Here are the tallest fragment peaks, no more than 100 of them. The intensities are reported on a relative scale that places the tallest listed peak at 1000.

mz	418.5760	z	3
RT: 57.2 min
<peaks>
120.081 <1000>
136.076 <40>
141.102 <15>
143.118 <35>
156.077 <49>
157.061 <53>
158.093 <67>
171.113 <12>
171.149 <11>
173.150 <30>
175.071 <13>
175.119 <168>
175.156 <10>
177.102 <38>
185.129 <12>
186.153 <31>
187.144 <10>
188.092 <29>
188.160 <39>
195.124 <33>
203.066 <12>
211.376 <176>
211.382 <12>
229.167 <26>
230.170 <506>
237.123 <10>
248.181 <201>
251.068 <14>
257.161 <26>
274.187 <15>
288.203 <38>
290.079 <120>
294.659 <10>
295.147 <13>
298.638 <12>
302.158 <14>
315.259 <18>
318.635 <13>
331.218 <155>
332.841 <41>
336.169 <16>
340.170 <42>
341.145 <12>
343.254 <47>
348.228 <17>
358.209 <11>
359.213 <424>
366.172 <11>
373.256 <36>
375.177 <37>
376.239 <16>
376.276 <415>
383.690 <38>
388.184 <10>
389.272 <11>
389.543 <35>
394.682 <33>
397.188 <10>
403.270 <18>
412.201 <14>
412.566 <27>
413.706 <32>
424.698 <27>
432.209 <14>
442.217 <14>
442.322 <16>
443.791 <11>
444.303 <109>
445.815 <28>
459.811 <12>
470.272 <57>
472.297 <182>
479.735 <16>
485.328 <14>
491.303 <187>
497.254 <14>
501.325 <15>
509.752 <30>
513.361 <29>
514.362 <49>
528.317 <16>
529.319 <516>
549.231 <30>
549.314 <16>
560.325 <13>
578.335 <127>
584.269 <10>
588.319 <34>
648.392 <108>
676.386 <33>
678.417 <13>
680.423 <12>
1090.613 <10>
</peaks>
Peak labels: Imm-F (120.081) | int(IG-CO) (143.118) | int(IG) (171.113) | int(SD-CO) (175.071) | int(SD) (203.066) | tag ion (230.170) | a1 (331.218) | b1 (359.213) | y1 (376.276) | a2 (444.303) | b2 (472.297) | y2 (491.303) | a3 (501.325) | b3 (529.319) | y3-H2O (560.325) | y3 (578.335) | a4 (648.392) | b4 (676.386)
Candidate sequences:
1. [TMT6plex]-EIGFSDK[TMT6plex] | 0.98
Formula: C51[13C]8H94N10[15N]2O17
Theoretical neutral mass: 1252.7069 Da
Intensity explained: 62%
Cleavages seen: 6 of 6
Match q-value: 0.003
Source protein: Carbamoyl-phosphate synthase [ammonia], mitochondrial (Cps1, Q8C196)
Location: 909-915
Organism: Mus musculus

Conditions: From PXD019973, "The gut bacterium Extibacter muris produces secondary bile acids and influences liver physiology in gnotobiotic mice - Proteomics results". Sampled organism(s): Mus musculus. Conditions of this sample: material: liver. Proteolysis: trypsin. The data come from Q Exactive HF.